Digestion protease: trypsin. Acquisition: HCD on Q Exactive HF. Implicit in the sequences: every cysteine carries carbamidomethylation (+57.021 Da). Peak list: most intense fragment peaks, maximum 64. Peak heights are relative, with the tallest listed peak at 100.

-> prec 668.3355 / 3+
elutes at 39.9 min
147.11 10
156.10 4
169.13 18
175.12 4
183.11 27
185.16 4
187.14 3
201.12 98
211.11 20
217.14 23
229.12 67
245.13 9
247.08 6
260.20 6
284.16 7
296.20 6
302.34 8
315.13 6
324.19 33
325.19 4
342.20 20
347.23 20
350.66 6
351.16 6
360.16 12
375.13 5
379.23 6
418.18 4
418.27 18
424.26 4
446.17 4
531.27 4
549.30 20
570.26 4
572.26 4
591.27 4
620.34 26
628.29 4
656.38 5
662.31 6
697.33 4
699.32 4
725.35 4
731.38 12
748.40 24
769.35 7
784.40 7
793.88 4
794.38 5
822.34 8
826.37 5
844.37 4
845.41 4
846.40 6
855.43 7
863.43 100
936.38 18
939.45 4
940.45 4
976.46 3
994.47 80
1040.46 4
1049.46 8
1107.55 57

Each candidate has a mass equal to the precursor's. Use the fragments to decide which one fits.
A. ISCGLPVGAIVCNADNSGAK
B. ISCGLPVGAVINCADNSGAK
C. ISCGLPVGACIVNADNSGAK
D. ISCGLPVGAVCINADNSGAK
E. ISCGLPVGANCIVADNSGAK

The answer is B, ISCGLPVGAVINCADNSGAK.

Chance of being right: 90%
Explained peaks: 147.11 y1; 591.27 y6; 662.31 y7; 822.34 y8; 936.38 y9; 1049.46 y10; 201.12 b2; 418.18 b4; 531.27 b5; 784.40 b8; 855.43 b9; 183.11 b2-H2O; 325.19 PVGA internal; 424.26 PVGAV internal